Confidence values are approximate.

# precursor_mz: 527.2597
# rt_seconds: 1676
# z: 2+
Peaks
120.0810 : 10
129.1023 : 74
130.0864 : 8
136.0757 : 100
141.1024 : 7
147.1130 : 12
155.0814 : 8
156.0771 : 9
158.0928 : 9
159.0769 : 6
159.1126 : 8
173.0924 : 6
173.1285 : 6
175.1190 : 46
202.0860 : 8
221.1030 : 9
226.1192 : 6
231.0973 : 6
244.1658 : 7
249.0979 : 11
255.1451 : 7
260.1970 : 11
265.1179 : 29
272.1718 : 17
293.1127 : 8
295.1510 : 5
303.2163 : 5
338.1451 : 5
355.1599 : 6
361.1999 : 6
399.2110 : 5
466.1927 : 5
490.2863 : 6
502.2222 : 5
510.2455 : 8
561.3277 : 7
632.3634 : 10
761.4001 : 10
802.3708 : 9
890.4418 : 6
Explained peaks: 129.10 (y1-H2O), 130.09 (y1-NH3), 136.08 (immonium Y), 147.11 (y1), 260.20 (y2), 265.12 (a2), 293.11 (b2), 490.29 (y4), 561.33 (y5), 632.36 (y6), 761.40 (y7), 890.44 (y8)
Top hit: YEEAATELK, 0.99
Elemental formula: C46H72N10O18
Mass error: +2.1 ppm
Share of listed intensity explained: 53%
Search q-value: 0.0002
Measured neutral mass: 1052.505 Da
Residues the ladder does not order: T6-E7

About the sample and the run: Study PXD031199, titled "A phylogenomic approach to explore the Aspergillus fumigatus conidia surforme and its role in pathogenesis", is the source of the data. The sample: material: conidial surface peptides (trypsin shaving); medium: potato dextrose agar. Protease for the digest: trypsin. Instrument of acquisition: Q Exactive HF.